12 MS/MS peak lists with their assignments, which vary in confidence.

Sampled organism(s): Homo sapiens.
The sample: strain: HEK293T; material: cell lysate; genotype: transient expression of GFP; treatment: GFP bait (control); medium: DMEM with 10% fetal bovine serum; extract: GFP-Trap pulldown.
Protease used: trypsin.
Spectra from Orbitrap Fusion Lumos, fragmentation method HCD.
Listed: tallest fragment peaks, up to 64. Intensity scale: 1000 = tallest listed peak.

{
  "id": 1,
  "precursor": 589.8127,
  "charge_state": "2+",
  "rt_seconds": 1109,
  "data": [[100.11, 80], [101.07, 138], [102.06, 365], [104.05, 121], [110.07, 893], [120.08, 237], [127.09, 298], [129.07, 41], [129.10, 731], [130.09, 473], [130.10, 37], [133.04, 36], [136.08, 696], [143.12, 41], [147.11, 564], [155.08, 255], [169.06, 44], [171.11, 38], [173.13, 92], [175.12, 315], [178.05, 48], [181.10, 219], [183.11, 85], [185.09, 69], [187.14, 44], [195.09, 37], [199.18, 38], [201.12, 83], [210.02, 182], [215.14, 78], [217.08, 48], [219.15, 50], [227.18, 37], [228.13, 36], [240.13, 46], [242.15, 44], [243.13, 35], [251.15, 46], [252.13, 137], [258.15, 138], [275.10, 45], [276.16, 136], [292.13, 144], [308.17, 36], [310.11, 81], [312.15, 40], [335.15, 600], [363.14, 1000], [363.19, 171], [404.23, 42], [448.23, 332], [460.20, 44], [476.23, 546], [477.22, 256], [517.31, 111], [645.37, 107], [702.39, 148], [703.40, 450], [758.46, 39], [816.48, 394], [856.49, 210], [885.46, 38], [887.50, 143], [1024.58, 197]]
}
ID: AN(-nh3)GHLLLNSEK
Match probability: 70%
Other possibilities: none
Precursor neutral mass: 1177.611 Da
Ions assigned: Imm-E = 102.06; Imm-H = 110.07; y1-H2O = 129.10; y1-NH3 = 130.09; y1 = 147.11; b2 = 169.06; int GH = 195.09; int LL-CO = 199.18; int SE = 217.08; int LL = 227.18; int LN = 228.13; int HL = 251.15; y2-H2O = 258.15; y2 = 276.16; int GHL = 308.17; a4 = 335.15; b4 = 363.14; y3 = 363.19; a5 = 448.23; y4-NH3 = 460.20; b5 = 476.23; b7 = 702.39; y6 = 703.40; y7 = 816.48; b9-H2O = 885.46

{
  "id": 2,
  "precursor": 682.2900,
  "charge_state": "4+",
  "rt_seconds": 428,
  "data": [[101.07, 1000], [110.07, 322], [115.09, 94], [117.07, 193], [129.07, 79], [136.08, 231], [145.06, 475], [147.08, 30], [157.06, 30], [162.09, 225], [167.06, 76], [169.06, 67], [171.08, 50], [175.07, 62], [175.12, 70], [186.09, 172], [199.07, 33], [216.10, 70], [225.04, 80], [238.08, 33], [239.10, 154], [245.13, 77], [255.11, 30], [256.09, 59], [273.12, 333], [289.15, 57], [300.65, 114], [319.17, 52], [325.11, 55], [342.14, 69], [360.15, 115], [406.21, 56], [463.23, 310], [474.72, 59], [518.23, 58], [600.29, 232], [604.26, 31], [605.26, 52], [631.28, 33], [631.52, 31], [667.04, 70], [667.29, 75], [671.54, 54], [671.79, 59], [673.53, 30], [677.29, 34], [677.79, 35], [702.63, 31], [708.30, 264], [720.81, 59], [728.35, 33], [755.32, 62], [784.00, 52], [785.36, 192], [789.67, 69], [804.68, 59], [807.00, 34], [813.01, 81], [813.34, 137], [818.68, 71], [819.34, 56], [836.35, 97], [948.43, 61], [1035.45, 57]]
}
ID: SGQSSR(cit)GEQHGSSSGSSSSYGQHGSGSR
Match probability: 85%
Other possibilities: none
Elemental formula: C103H160N40O48
Precursor neutral mass: 2725.131 Da
Ions assigned: Imm-Q = 101.07; Imm-H = 110.07; a2 = 117.07; Imm-Y = 136.08; b2 = 145.06; int SS-CO = 147.08; int SS-H2O = 157.06; int SS = 175.07; y1 = 175.12; int GQ = 186.09; int QS = 216.10; a3 = 245.13; b3-H2O = 255.11; b3-NH3 = 256.09; b3 = 273.12; y6++ = 300.65; y3 = 319.17; b4-H2O = 342.14; b4 = 360.15; y4 = 406.21; y5 = 463.23; y9++ = 474.72; y10++ = 518.23; y6 = 600.29; b6 = 604.26; y12++ = 605.26; y14++ = 677.29; precursor-H2O++++ = 677.79; y22+++ = 708.30; y15++ = 720.81; y7 = 728.35; b23+++ = 755.32; y8 = 785.36; y24+++ = 789.67; y25+++ = 818.68; y18++ = 836.35; y9 = 948.43; y10 = 1035.45

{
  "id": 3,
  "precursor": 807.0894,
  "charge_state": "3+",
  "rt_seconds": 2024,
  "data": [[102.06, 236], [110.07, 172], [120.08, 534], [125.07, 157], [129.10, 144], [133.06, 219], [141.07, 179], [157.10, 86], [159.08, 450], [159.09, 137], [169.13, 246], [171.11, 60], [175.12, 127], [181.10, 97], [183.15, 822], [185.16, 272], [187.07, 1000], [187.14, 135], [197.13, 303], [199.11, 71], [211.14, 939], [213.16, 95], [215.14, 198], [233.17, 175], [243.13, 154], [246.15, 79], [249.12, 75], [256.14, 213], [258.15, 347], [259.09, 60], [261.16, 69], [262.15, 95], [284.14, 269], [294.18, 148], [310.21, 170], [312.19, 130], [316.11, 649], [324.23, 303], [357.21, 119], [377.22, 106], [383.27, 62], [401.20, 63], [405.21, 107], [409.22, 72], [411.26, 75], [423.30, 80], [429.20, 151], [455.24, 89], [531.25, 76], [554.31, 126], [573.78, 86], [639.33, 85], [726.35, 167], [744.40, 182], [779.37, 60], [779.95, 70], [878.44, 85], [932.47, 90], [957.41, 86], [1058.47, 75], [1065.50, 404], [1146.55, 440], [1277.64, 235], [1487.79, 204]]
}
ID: GEELFTGVVPILVELD(-h2o)GDVNGHK
Match probability: 30%
Other possibilities: GEELFTGVVPILVE(-h2o)LDGDVNGHK (prob. 10%)
Same sequence; the site is what is uncertain.
Precursor neutral mass: 2418.246 Da
Ions assigned, taking the likeliest candidate: Imm-E = 102.06; Imm-H = 110.07; Imm-F = 120.08; y1-H2O = 129.10; a2 = 159.08; b2 = 187.07; int TGV = 258.15; int VPI = 310.21; b3 = 316.11; int PIL = 324.23; int TGVV = 357.21; a4 = 401.20; int FTGV = 405.21; int VPIL = 423.30; b4 = 429.20; y4 = 455.24; y5 = 554.31; y11-H2O++ = 573.78; y12++ = 639.33; y7 = 726.35; y14++ = 744.40; b9 = 932.47; y10 = 1065.50; y11-H2O = 1146.55; y12 = 1277.64; y14 = 1487.79

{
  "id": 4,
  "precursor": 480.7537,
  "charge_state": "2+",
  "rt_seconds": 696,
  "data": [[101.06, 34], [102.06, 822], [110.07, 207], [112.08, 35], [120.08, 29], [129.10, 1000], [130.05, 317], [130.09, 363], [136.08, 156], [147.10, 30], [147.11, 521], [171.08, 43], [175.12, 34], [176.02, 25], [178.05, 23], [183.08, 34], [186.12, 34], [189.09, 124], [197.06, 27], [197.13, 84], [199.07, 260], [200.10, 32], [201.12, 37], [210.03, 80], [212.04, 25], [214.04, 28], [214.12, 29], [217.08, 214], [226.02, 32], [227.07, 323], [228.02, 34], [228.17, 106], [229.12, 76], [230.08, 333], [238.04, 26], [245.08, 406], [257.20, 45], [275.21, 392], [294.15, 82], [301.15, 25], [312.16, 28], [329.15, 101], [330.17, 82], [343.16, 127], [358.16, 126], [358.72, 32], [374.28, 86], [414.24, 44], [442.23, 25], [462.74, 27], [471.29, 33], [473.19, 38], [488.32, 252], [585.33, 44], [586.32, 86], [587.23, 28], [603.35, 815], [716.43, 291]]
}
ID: (fo)-SEIDNVKK
Match probability: 85%
Other possibilities: none
Elemental formula: C40H69N11O16
Precursor neutral mass: 959.493 Da
Ions assigned: Imm-E = 102.06; y1-H2O = 129.10; y1-NH3 = 130.09; y1 = 147.11; int NV-CO = 186.12; int ID-CO = 201.12; int NV = 214.12; a2 = 217.08; b2-H2O = 227.07; int VK = 228.17; int ID = 229.12; int DN = 230.08; b2 = 245.08; y2-H2O = 257.20; y2 = 275.21; int DNV = 329.15; a3 = 330.17; int IDN = 343.16; b3 = 358.16; y6++ = 358.72; y3 = 374.28; y7-H2O++ = 414.24; int IDNV = 442.23; y4-NH3 = 471.29; b4 = 473.19; y4 = 488.32; y5-H2O = 585.33; y5-NH3 = 586.32; b5 = 587.23; y5 = 603.35; y6 = 716.43

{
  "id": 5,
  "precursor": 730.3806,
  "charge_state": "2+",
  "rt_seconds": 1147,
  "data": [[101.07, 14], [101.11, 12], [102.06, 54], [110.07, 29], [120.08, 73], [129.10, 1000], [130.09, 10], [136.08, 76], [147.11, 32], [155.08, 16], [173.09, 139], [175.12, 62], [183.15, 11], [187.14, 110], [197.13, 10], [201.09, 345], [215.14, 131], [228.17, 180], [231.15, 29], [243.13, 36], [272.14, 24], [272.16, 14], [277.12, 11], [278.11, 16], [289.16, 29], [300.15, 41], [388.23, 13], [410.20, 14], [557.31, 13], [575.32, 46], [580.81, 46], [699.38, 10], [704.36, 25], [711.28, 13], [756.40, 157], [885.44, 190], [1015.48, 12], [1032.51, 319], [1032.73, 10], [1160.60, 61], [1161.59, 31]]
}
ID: AEVKFEGD(-h2o)TLVNR
Match probability: 75%
Other possibilities: AEVKFEGDT(-h2o)LVNR (prob. 10%)
Same sequence; the site is what is uncertain.
Precursor neutral mass: 1458.747 Da
Ions assigned, taking the likeliest candidate: Imm-K = 101.11; Imm-E = 102.06; Imm-F = 120.08; a2 = 173.09; y1 = 175.12; int TL-CO = 187.14; int TL-H2O = 197.13; b2 = 201.09; int TL = 215.14; int VK = 228.17; y2-NH3 = 272.14; a3 = 272.16; int FE = 277.12; y2 = 289.16; b3 = 300.15; y3 = 388.23; b5-H2O = 557.31; b5 = 575.32; y10++ = 580.81; y6 = 699.38; b6 = 704.36; y7 = 756.40; y8 = 885.44; y9-NH3 = 1015.48; y9 = 1032.51; y10 = 1160.60

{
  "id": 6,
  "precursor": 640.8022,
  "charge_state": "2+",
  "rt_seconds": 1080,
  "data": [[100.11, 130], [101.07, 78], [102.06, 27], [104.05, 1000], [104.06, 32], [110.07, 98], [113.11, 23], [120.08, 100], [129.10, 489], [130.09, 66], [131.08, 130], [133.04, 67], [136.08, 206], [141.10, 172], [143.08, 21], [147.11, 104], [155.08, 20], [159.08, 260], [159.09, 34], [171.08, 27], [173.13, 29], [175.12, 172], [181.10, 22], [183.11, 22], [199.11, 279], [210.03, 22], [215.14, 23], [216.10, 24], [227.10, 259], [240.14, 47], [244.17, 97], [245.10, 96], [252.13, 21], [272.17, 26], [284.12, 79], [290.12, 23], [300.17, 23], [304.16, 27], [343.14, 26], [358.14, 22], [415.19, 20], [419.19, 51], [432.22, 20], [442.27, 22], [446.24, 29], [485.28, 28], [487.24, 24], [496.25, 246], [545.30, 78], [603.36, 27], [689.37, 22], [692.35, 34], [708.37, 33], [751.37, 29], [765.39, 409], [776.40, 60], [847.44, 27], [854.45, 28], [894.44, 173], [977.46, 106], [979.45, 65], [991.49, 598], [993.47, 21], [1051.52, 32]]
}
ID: SAMPEGYVQE(me)R
Match probability: 35%
Other possibilities: none
Precursor neutral mass: 1279.590 Da
Ions assigned: Imm-Q = 101.07; Imm-E = 102.06; Imm-M = 104.05; a2 = 131.08; Imm-Y = 136.08; b2 = 159.08; y1 = 175.12; int PE-CO = 199.11; int PE = 227.10; int PEG = 284.12; b3 = 290.12; y2-H2O = 300.17; int MPE = 358.14; y3 = 446.24; y8-H2O++ = 487.24; y8++ = 496.25; y4 = 545.30; y5 = 708.37; y6 = 765.39; y7 = 894.44; y8 = 991.49

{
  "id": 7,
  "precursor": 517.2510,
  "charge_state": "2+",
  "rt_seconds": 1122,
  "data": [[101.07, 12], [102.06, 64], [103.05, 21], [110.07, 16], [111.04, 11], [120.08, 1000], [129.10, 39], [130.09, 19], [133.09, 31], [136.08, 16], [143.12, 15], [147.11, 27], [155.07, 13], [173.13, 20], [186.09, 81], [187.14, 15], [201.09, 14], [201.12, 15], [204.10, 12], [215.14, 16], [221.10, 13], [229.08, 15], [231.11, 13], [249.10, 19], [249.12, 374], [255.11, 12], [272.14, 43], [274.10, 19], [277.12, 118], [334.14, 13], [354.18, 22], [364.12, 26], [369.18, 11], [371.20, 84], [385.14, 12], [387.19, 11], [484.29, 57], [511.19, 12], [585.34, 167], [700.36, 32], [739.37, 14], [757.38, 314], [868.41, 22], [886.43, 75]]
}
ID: FEGDTLVN(-nh3)R
Match probability: 75%
Other possibilities: none
Precursor neutral mass: 1032.487 Da
Ions assigned: Imm-E = 102.06; Imm-F = 120.08; int TL-CO = 187.14; int TL = 215.14; a2 = 249.12; y2-NH3 = 255.11; y2 = 272.14; int GDT = 274.10; b2 = 277.12; b3 = 334.14; y3-NH3 = 354.18; y3 = 371.20; int GDTL = 387.19; y4 = 484.29; y5 = 585.34; y6 = 700.36; y7-H2O = 739.37; y7 = 757.38; y8-H2O = 868.41; y8 = 886.43

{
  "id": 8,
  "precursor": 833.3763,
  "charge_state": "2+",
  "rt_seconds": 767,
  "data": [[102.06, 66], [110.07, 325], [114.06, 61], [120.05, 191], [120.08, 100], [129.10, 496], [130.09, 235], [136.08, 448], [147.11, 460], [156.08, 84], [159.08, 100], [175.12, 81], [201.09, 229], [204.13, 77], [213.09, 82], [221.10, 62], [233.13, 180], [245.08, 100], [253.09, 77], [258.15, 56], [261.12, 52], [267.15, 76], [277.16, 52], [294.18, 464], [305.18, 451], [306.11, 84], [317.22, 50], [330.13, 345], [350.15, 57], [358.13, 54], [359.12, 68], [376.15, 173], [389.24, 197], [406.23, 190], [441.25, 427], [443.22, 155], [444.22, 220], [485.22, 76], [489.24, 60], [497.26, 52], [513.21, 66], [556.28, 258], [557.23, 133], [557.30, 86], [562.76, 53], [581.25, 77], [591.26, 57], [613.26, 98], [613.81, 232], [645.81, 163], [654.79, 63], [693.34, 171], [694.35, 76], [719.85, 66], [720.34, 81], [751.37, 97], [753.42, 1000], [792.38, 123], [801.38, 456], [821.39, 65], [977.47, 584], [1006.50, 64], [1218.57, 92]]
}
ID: YPDHM(ox)K(cam)QHDFFK
Match probability: 70%
Other possibilities: none
Precursor neutral mass: 1664.738 Da
Ions assigned: Imm-H = 110.07; Imm-F = 120.08; y1-H2O = 129.10; y1-NH3 = 130.09; Imm-Y = 136.08; y1 = 147.11; a2 = 233.13; b2 = 261.12; y2-NH3 = 277.16; y2 = 294.18; int PDH = 350.15; b3 = 376.15; y3 = 441.25; a4 = 485.22; b4 = 513.21; y4 = 556.28; b9++ = 613.26; y9-CH4SO++ = 613.81; y9++ = 645.81; y5 = 693.34; precursor-CH4SO++ = 801.38; y6 = 821.39; y7 = 1006.50

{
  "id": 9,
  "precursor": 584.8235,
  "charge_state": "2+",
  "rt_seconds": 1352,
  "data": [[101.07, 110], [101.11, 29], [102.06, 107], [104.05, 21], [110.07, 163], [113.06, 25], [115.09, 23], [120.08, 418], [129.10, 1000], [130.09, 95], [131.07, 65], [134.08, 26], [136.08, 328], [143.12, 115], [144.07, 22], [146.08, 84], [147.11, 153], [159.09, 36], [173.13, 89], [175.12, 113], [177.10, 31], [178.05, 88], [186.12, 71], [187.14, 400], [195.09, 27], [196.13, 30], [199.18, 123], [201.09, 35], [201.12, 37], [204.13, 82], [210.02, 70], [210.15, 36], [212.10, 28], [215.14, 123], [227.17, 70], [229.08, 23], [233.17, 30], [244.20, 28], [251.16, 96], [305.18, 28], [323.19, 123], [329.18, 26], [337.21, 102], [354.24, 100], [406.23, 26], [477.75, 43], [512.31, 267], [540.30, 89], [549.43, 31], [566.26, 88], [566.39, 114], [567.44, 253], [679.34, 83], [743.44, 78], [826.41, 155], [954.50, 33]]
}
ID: TLKFIC(cam)TTGK
Match probability: 99%
Other possibilities: none
Elemental formula: C52H89N13O15S
Precursor neutral mass: 1167.632 Da
Ions assigned: Imm-K = 101.11; Imm-F = 120.08; y1-H2O = 129.10; y1-NH3 = 130.09; y1 = 147.11; y2-H2O = 186.12; a2 = 187.14; y2 = 204.13; b2 = 215.14; y3 = 305.18; y4 = 406.23; y8++ = 477.75; y5 = 566.26; y6 = 679.34; y7 = 826.41; y8 = 954.50

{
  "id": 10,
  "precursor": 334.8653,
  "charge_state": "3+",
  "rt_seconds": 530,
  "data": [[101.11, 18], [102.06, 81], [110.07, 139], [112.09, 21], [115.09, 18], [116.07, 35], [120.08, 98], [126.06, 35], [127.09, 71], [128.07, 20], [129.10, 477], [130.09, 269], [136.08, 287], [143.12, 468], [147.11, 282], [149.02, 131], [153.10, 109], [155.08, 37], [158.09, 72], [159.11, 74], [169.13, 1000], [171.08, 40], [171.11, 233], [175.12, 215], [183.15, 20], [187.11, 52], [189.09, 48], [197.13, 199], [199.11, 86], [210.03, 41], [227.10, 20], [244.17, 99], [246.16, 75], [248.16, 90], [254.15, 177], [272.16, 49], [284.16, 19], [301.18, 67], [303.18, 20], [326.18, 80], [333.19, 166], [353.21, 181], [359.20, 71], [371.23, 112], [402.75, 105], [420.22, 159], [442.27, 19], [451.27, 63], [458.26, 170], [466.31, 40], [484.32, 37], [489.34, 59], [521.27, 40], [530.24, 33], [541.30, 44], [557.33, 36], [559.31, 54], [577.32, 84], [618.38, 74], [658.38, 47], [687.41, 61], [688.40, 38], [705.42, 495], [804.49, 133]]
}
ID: TPVSEK(me)VTK
Match probability: 85%
Other possibilities: none
Elemental formula: C44H79N11O15
Precursor neutral mass: 1001.574 Da
Ions assigned: Imm-K = 101.11; Imm-E = 102.06; y2-NH3++ = 116.07; y1-H2O = 129.10; y1-NH3 = 130.09; y1 = 147.11; a2 = 171.11; b2 = 199.11; y2 = 248.16; int PVS = 284.16; y5-NH3++ = 301.18; y6++ = 353.21; int SEK(me) = 359.20; int EK(me)V = 371.23; y7++ = 402.75; y8-H2O++ = 442.27; y8++ = 451.27; int VSEK(me) = 458.26; y4 = 489.34; y5 = 618.38; y6-H2O = 687.41; y6 = 705.42; y7 = 804.49

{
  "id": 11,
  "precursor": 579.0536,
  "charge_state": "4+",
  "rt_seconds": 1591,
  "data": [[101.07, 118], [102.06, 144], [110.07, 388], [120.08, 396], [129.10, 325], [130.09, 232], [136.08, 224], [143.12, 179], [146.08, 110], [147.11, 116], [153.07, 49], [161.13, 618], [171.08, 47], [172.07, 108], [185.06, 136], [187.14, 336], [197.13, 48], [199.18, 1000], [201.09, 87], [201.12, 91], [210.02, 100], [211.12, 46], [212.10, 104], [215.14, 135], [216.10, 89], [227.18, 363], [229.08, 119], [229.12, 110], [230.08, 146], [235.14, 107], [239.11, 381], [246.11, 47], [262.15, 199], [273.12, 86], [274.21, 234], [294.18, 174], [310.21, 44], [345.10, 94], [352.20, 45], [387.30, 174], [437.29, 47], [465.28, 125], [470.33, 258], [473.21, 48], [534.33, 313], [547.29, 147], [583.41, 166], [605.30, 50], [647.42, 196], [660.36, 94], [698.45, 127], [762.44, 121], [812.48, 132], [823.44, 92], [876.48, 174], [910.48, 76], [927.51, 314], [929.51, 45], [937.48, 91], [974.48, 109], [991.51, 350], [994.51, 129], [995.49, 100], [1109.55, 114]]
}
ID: none found
Precursor neutral mass: 2312.185 Da

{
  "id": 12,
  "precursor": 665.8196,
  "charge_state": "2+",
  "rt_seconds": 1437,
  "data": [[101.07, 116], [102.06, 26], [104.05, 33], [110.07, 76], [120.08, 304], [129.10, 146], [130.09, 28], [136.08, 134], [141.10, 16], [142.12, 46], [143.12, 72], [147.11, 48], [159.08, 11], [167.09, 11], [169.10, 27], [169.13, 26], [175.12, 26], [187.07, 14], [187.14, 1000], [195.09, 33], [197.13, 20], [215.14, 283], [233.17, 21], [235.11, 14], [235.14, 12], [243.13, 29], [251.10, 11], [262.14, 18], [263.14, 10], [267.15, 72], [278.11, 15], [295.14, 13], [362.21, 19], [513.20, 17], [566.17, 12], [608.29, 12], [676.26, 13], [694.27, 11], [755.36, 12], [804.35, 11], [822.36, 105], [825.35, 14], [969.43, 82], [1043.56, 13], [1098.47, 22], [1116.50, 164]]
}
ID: TIFFKDDGN(-nh3)YK
Match probability: 70%
Other possibilities: none
Precursor neutral mass: 1329.625 Da
Ions assigned: Imm-F = 120.08; y1-H2O = 129.10; y1-NH3 = 130.09; Imm-Y = 136.08; y1 = 147.11; a2 = 187.14; b2-H2O = 197.13; b2 = 215.14; int FF-CO = 267.15; int FF = 295.14; b3 = 362.21; y6-H2O = 676.26; y6 = 694.27; y7-H2O = 804.35; y7 = 822.36; y8 = 969.43; y9 = 1116.50